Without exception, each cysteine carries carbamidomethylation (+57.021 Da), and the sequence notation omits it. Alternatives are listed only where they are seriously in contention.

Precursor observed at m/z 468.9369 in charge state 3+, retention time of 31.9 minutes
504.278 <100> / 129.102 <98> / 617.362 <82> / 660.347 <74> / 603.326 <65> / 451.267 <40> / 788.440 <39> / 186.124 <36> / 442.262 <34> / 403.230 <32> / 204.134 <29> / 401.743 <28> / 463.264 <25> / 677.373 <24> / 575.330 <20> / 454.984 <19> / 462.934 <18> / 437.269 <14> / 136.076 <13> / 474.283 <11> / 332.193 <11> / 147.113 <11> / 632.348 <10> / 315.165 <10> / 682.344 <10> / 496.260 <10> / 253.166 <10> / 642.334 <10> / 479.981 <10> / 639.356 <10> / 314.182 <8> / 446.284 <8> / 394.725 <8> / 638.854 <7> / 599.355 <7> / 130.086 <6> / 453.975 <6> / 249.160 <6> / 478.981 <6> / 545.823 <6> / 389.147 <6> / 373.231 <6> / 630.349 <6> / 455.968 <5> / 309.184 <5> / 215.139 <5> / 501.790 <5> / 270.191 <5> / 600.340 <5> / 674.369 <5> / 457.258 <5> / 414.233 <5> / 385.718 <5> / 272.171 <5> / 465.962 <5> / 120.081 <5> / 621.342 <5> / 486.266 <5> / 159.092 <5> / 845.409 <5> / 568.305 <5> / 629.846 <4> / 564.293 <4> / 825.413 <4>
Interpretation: LRGFEGKLTAQGK
Confidence: 0.99
Calculated mass: 1403.7885 Da
Explained intensity: 82%
Bond coverage: 10 of 12
From protein: Rho guanine nucleotide exchange factor 25 (ARHGEF25, Q86VW2)
Location: 342-354
Marked peaks: y5 at 504.278 | y1-H2O at 129.102 | y6 at 617.362 | b6 at 660.347 | b5 at 603.326 | b8 2+ at 451.267 | b7 at 788.440 | y2-H2O at 186.124 | b8-H2O 2+ at 442.262 | y4 at 403.230 | y2 at 204.134 | y8 2+ at 401.743 | precursor-NH3 3+ at 463.264 | a5 at 575.330 | precursor-H2O 3+ at 462.934 | b4 at 474.283 | y3 at 332.193 | y1 at 147.113 | a6 at 632.348 | y3-NH3 at 315.165 | b2-NH3 at 253.166 | b6-H2O at 642.334 | y3-H2O at 314.182 | b7 2+ at 394.725 | y6-H2O at 599.355 | y1-NH3 at 130.086 | y7 2+ at 373.231 | b12 2+ M+1 at 630.349 | y6 2+ at 309.184 | internal LT at 215.139 | b9 2+ at 501.790 | b2 at 270.191 | y6-NH3 at 600.340 | b4-NH3 at 457.258 | internal LTAQ at 414.233 | b7-H2O 2+ at 385.718 | imm F at 120.081 | b12-NH3 2+ at 621.342 | y5-H2O at 486.266 | y11 2+ at 568.305 | b12 2+ at 629.846

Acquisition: The sample analysed here came from Homo sapiens. The proteins underwent trypsin digestion. Fragmentation technique: HCD.